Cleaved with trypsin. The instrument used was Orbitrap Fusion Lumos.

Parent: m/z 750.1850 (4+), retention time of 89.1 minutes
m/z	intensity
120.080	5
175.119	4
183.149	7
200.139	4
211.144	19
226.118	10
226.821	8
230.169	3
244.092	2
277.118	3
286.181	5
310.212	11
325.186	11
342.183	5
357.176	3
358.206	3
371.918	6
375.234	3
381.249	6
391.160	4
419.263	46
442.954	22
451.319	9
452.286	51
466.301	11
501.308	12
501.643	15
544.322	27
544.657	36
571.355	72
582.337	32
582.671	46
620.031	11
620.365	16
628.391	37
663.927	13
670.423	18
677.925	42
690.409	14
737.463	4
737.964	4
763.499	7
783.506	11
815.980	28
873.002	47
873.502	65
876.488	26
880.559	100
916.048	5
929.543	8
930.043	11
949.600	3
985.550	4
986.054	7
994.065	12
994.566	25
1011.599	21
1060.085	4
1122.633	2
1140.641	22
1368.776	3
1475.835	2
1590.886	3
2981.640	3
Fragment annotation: 175.119: y1 +R; 375.234: y3 +LS; 571.355: y5 +PV; 286.181: y5++; 670.423: y6 +V; 783.506: y7 +L; 880.559: y8 +P; 1011.599: y9 +M; 1140.641: y10 +E; 466.301: b3++ +[TMTpro]-HK[TMTpro]G; 381.249: b5+++ +PL; 628.391: b6++ +N; 419.263: b6+++; 677.925: b7++ +V; 452.286: b7+++; 501.308: b8+++ +F; 815.980: b9++ +E; 544.322: b9+++; 873.002: b10++ +N; 582.337: b10+++; 929.543: b11++ +I; 620.031: b11+++; 994.065: b12++ +E; 358.206: y3-NH3; 994.566: y9-NH3; 1122.633: y10-H2O; 183.149: int. PL-CO; 211.144: int. PL; 244.092: int. EN; 277.118: int. FE; 310.212: int. PLV; 325.186: int. PLN; 342.183: int. MPL; 357.176: int. ENI; 391.160: int. FEN; 120.080: immonium F; 501.643: b8+++ isotope; 544.657: b9+++ isotope; 582.671: b10+++ isotope; 620.365: b11+++ isotope; 873.502: b10++ isotope; 930.043: b11++ isotope
Rank 1: [TMTpro]-HK[TMTpro]GPLNVFENIEMPLVPVLSR [99%]
PTMs: a TMTpro tag on the N-terminus and a TMTpro tag on K2
Formula: C125[13C]14H227N31[15N]4O35S
Calculated monoisotopic mass: 2996.7131 Da
Precursor mass error: -0.7 ppm
Share of listed intensity explained: 85%
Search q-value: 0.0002
Precursor neutral mass: 2996.711 Da
Probably mixed in: [TMTpro]-GNTLWPQVVSVLQAK[TMTpro] (3+), giving 451.319: y1; 690.409: b4; 763.499: y4; 876.488: b5; 949.600: y6